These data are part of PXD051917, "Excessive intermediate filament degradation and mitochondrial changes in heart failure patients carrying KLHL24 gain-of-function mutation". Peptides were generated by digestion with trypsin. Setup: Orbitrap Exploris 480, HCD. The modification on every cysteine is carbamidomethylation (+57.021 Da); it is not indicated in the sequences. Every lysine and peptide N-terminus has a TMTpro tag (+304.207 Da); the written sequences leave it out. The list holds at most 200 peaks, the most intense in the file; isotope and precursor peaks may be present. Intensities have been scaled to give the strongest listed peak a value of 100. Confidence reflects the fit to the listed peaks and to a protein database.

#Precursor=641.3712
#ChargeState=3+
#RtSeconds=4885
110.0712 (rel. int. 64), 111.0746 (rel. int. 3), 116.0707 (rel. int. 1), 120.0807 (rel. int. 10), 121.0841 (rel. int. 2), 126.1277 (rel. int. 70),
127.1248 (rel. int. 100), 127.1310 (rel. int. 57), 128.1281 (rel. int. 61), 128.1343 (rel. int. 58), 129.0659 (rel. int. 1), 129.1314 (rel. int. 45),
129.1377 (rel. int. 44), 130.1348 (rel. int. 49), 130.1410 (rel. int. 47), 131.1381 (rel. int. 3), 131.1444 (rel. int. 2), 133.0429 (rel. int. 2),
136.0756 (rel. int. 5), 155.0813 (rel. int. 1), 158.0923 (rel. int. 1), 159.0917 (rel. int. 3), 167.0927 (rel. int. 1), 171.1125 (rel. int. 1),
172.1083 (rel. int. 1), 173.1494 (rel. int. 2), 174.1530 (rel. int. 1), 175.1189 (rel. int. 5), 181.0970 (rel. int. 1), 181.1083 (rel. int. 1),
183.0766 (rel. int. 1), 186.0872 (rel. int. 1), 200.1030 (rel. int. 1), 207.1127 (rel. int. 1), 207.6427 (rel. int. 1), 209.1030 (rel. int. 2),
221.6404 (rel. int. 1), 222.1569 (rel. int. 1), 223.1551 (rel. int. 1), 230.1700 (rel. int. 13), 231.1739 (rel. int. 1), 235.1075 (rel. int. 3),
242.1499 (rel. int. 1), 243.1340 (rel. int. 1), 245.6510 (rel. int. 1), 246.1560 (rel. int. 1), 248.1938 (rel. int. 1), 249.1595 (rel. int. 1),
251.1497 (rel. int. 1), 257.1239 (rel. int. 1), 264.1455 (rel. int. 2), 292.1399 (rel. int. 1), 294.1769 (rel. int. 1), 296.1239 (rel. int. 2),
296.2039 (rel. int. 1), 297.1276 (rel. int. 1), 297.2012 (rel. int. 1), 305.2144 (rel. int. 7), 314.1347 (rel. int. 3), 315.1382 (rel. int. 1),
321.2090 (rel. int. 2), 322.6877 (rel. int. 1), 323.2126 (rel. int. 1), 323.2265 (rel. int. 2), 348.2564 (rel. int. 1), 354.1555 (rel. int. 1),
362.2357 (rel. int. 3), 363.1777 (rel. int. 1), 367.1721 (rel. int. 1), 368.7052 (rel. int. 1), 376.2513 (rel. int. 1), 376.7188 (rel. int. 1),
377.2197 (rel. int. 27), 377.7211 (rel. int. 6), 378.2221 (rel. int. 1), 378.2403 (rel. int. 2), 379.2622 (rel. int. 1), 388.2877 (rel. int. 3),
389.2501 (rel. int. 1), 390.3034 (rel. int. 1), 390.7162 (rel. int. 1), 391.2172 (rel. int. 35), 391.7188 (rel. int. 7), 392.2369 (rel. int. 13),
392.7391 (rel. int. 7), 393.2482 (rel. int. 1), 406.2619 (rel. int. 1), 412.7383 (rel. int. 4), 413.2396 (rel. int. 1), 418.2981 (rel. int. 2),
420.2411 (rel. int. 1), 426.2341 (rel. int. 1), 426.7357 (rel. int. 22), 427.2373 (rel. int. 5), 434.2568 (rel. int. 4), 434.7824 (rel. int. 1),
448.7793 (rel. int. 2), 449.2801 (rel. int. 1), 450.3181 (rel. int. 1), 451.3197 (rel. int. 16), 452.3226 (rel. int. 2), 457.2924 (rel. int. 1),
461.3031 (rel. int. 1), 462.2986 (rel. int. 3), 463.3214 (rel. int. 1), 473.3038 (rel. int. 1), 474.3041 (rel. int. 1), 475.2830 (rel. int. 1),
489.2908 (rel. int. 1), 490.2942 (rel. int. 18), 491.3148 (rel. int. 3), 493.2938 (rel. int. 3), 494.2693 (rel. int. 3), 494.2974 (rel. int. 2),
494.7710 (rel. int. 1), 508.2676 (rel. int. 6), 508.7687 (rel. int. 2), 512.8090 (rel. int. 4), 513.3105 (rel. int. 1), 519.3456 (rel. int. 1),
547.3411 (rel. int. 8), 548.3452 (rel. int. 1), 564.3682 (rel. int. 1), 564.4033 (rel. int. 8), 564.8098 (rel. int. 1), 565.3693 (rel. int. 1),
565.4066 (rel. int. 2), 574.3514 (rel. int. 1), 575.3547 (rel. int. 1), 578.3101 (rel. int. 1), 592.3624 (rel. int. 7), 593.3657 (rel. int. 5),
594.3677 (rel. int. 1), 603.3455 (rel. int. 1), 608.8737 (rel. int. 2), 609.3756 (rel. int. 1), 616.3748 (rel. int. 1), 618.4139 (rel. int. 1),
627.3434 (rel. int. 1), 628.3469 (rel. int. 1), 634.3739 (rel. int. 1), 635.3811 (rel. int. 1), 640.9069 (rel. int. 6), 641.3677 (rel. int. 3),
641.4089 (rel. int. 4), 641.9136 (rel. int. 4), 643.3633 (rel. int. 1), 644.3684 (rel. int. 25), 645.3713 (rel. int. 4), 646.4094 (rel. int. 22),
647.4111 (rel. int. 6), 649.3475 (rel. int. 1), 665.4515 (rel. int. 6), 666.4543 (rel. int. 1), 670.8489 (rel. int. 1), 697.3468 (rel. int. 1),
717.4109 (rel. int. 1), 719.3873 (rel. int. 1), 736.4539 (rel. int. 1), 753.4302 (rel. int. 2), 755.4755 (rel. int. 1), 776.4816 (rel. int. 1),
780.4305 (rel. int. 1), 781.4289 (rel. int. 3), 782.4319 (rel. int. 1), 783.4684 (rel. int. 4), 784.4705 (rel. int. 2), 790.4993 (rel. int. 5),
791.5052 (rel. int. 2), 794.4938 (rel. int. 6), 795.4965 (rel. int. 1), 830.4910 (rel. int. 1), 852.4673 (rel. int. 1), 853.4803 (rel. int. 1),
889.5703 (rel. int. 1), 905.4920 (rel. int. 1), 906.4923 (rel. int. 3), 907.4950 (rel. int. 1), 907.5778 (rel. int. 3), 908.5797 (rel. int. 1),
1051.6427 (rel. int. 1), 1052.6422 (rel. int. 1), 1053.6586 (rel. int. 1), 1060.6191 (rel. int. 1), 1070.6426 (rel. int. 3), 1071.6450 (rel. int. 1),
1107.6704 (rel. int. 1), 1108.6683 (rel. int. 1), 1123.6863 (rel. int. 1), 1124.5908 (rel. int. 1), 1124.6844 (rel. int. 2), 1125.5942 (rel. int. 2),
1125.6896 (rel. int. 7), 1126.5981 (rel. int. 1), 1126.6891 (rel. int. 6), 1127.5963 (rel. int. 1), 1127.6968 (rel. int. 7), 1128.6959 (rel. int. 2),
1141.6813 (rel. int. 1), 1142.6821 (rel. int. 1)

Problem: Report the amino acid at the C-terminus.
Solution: Lysine [K].

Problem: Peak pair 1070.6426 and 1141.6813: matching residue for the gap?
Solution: gap=71.0387; residue=alanine (A); residue mass=71.0371

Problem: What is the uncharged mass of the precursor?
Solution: Using (m/z − 1.00728) × 3, the mass is 1921.092 Da.

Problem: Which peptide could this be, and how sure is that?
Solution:
  GQPGHAYLETLK	99%

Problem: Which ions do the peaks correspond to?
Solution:
y1: 451.3197
y2: 564.4033
y3: 665.4515
y4: 794.4938
y5: 907.5778
y6: 1070.6426
y7: 1141.6813
b1: 362.2357
b2: 490.2942
b4: 644.3684
b5: 781.4289
b5++: 391.2172
b6: 852.4673
b6++: 426.7357
b7++: 508.2676
b8++: 564.8098
y4-H2O: 776.4816
y5-H2O: 889.5703
b4-NH3: 627.3434
b10-H2O++: 670.8489
a2: 462.2986
a4: 616.3748
a5: 753.4302
precursor+++: 641.3677
int(PG): 155.0813
int(HA-CO): 181.1083
int(AY-CO): 207.1127
int(HA): 209.1030
int(AY): 235.1075
int(LE): 243.1340
int(PGH): 292.1399
int(PGHA): 363.1777
H immonium: 110.0712
Y immonium: 136.0756
tag ion: 305.2144
reporter: 126.1277
reporter: 127.1248
reporter: 127.1310
reporter: 128.1281
reporter: 128.1343
reporter: 129.1314
reporter: 129.1377
reporter: 130.1348
reporter: 130.1410
reporter: 131.1381
reporter: 131.1444
H immonium 13C: 111.0746
b5++ 13C: 391.7188
b6++ 13C: 427.2373
y1 13C: 452.3226
b7++ 13C: 508.7687
y2 13C: 565.4066
b4 13C: 645.3713
y3 13C: 666.4543
b5 13C: 782.4319
y4 13C: 795.4965
y5 13C: 908.5797
y6 13C: 1071.6450
y7 13C: 1142.6821

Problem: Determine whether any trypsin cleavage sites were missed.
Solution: Zero missed sites.

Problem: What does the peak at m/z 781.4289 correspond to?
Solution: Identity of m/z 781.4289: b5 - the first 5 residues (GQPGH), charge 1+.